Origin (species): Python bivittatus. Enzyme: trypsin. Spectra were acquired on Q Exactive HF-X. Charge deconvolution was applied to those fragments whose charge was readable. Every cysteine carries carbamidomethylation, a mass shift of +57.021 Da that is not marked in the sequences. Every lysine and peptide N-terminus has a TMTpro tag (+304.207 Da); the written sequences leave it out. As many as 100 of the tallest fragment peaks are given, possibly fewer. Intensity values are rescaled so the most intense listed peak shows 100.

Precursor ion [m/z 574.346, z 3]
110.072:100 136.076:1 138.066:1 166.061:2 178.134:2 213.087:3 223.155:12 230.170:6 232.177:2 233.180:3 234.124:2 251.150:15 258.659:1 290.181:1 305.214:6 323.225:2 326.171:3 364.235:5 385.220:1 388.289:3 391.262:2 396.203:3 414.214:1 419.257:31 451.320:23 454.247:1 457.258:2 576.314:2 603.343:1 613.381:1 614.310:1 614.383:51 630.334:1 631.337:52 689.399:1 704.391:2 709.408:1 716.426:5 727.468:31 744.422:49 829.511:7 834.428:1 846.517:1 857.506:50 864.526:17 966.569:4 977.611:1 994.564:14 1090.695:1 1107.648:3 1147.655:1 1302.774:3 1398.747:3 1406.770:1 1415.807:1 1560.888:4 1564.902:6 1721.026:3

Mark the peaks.
451.320 y1; 614.383 y2; 727.468 y3; 364.235 y3^2; 864.526 y4; 977.611 y5; 1090.695 y6; 1302.774 y8; 419.257 b1; 631.337 b3; 744.422 b4; 857.506 b5; 994.564 b6; 1107.648 b7; 846.517 y4-H2O; 614.310 b3-NH3; 391.262 a1; 603.343 a3; 716.426 a4; 829.511 a5; 966.569 a6; 1721.026 parent; 213.087 int PD; 223.155 int LH-CO; 251.150 int LH; 326.171 int PDL; 414.214 int HLY; 576.314 int PDLLH; 689.399 int PDLLHL; 110.072 Imm-H; 136.076 Imm-Y; 305.214 tag ion

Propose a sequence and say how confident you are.
NPDLLHLYK
Conf.: 99%

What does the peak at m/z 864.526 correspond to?
The ion y4 gives the peak at m/z 864.526; it corresponds to the last 4 residues (HLYK), charge 1+.

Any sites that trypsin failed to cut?
Count: 0.